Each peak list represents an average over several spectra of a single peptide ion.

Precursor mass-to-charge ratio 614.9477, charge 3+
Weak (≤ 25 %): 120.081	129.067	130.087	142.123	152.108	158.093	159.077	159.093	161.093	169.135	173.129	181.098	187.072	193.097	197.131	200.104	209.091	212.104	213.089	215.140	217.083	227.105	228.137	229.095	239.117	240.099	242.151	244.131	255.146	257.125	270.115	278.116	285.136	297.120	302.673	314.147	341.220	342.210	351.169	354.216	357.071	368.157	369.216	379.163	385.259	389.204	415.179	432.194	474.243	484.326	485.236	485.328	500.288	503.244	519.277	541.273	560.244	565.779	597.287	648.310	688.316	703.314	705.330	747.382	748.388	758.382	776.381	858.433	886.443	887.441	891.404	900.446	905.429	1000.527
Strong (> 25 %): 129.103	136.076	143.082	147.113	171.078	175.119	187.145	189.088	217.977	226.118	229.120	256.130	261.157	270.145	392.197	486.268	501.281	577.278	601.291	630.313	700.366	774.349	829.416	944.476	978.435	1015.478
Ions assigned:
129.103	y1-H2O
130.087	y1-NH3
136.076	imm Y
147.113	y1
161.093	a2
171.078	b2-H2O
189.088	b2
244.131	y2-NH3
257.125	internal AQG
261.157	y2
270.145	b3-H2O
278.116	internal GGY
314.147	internal QGQ
379.163	internal TGGY
389.204	b4
392.197	y3
485.236	b6-H2O
503.244	b6
560.244	y5-NH3
577.278	y5
648.310	b7-H2O
688.316	y6-NH3
705.330	y6
776.381	y7
891.404	y8
978.435	y9
Matches:
1) STVTGGYAQSDAQGQMNK - 0.99
Modifications: none; Molecular formula: C74H119N23O30S; Share of listed intensity explained: 31%; Bonds covered: 11 of 17; Protein: Outer membrane protein X (ompX, P0A917); Residues: 26-43; Species: Escherichia coli; Order taken from the database: S1-T2, V3-T4, Y7-Q9, G14-Q15

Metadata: Sampled organism(s): Escherichia coli. The experiment used HCD for fragmentation.